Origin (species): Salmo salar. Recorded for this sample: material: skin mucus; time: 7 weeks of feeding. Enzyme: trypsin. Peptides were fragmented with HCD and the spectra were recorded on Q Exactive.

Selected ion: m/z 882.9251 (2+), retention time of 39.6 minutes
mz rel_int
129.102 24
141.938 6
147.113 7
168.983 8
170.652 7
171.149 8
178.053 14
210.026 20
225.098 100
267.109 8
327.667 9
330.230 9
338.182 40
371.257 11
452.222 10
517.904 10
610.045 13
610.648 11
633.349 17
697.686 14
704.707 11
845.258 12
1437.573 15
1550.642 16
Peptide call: SHLNFWTMDGNTLTK
Estimated confidence: fairly confident, 90%
Other contenders: -
Modifications: none
Precursor mass error: +3.1 ppm
Explained intensity: 50%
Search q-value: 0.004
Neutral mass: 1763.836 Da
Order not fixed by the main ion series: S1-H2, F5-D9, G10-T14
Peaks accounted for:
y1: 147.113
y6: 633.349
b2: 225.098
b3: 338.182
b4: 452.222
y1-H2O: 129.102